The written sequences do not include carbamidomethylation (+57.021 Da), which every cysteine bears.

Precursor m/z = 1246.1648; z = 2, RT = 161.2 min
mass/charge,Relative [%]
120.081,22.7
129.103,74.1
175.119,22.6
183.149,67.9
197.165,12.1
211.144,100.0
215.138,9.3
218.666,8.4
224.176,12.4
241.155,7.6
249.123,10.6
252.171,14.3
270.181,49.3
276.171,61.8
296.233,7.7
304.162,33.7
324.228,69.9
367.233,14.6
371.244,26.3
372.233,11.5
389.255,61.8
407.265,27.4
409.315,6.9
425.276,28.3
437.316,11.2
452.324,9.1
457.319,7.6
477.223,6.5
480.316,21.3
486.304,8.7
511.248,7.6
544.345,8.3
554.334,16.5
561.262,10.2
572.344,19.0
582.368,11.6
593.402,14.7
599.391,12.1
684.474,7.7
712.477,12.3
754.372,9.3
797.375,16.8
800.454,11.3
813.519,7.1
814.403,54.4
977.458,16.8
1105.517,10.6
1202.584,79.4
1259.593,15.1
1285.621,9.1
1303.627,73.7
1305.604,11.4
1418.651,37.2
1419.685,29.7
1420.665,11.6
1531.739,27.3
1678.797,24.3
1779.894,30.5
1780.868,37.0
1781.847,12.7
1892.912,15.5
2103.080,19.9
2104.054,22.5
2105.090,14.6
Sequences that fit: {"FKLPIITFIDTPGAYPGVGAEER": "near certain, 99%"}
Calculated monoisotopic mass: 2490.3159 Da
Mass error: -0.3 ppm
Share of listed intensity explained: 65%
Cleavages seen: 16 of 22
From protein: Acetyl-coenzyme A carboxylase carboxyl transferase subunit alpha (accA_1, A0A1Z1SSQ4)
Position in protein: 153-175
Interpreted peaks: 175.119 = y1, 304.162 = y2, 561.262 = y5, 814.403 = y8, 977.458 = y9, 1105.517 = y11, 1202.584 = y12, 1303.627 = y13, 1418.651 = y14, 1531.739 = y15, 1678.797 = y16, 1892.912 = y18, 2103.080 = y20, 276.171 = b2, 389.255 = b3, 486.304 = b4, 599.391 = b5, 712.477 = b6, 813.519 = b7, 797.375 = y8-NH3, 1285.621 = y13-H2O, 371.244 = b3-H2O, 372.233 = b3-NH3, 582.368 = b5-NH3, 183.149 = internal LP-CO, 211.144 = internal LP, 215.138 = internal IT, 249.123 = internal TF, 324.228 = internal LPI, 425.276 = internal PIIT, 452.324 = internal KLPI, 511.248 = internal PGVGAE, 572.344 = internal PIITF, 120.081 = imm F

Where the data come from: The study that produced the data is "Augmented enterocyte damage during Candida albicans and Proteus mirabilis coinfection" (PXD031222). Organisms in this study: Candida albicans and Proteus mirabilis HI4320. Recorded for this sample: strain: HI4320; medium: KBM cell culture medium; treatment: none (unconditioned medium); time: 5 h. Protease used: trypsin. MS used: Q Exactive HF.